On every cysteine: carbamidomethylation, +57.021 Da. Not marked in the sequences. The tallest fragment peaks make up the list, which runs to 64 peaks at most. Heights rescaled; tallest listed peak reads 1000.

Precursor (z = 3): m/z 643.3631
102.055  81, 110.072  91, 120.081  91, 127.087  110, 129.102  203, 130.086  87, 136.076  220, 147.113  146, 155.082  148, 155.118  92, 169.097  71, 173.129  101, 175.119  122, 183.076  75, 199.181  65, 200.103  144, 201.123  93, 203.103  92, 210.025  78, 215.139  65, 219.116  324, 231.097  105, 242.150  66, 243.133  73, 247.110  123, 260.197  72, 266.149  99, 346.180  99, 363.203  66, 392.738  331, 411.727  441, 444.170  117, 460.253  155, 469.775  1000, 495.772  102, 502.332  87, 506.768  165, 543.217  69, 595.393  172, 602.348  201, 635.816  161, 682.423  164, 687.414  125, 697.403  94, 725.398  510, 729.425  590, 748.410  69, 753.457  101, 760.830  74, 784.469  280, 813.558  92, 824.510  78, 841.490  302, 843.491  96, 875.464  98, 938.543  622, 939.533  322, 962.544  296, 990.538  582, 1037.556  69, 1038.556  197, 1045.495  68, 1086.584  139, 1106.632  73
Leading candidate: LQ(deam)SRPAAPPAPGPGQLTLR
How sure: near certain, 99%
Modified residues: deamidation on Q2 | Molecular formula: C85H142N26O25 | Calculated monoisotopic mass: 1927.0639 Da | Error: +1.8 ppm | Share of listed intensity explained: 54% | Bonds covered: 10 of 18 | Source protein: Synaptic vesicle membrane protein VAT-1 homolog (VAT1, Q99536) | Organism: Homo sapiens | Observed mass: 1927.067 Da | Residues whose order the peaks leave open: L1-Q2, S3-A7, G14-Q15, L16-L18
Peak identities: 175.119: y1, 502.332: y4, 687.414: y6, 784.469: y7, 392.738: y7²⁺, 841.490: y8, 938.543: y9, 469.775: y9²⁺, 1106.632: y11, 602.348: y12²⁺, 243.133: b2, 725.398: b7, 363.203: b7²⁺, 411.727: b8²⁺, 460.253: b9²⁺, 990.538: b10, 495.772: b10²⁺, 215.139: a2, 697.403: a7, 962.544: a10, 127.087: internal-PG-CO, 155.082: internal-PG, 169.097: internal-PA, 242.150: internal-QL, 266.149: internal-APP

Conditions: The material is from Homo sapiens. Sample conditions: material: cell line; strain: OVISE. The peptides result from digestion with trypsin. The experiment used HCD for fragmentation.